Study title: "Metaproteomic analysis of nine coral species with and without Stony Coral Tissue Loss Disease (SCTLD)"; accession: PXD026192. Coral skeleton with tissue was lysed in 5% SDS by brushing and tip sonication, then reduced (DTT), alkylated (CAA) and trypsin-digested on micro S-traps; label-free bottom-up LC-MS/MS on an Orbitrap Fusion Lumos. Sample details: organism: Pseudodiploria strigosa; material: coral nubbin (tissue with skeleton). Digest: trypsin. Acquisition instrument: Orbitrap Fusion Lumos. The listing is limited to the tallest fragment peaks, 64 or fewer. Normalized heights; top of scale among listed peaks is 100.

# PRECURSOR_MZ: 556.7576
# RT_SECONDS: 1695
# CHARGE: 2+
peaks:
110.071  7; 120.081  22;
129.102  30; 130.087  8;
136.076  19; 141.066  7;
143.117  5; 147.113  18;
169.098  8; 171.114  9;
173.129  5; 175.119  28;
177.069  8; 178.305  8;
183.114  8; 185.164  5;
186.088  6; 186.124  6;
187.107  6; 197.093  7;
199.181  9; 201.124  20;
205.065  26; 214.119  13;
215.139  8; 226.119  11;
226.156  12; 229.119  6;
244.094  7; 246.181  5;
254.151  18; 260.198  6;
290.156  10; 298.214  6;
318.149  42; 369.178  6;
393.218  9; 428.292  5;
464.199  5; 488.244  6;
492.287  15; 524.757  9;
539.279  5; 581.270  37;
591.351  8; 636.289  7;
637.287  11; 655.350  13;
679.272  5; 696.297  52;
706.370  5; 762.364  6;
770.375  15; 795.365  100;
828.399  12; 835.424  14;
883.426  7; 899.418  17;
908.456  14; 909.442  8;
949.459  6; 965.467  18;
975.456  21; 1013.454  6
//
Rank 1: M[+15.9949]GIVDNYER, almost certain
Molecular formula: C46H73N13O17S; Theoretical neutral mass: 1111.4968 Da; Precursor error: +3.4 ppm; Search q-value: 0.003; Observed mass: 1111.501 Da
Identified fragments: 795.365 y6; 696.297 y5; 318.149 b3; 581.270 y4; 175.119 y1; 205.065 b2; 136.076 Y immonium; 965.467 y8; 254.151 b3-CH4SO; 908.456 y7; 290.156 a3; 524.757 prec-CH4SO^2; 171.114 int. GI; 177.069 a2; 141.066 b2-CH4SO; 679.272 y5-NH3; 143.117 int. GI-CO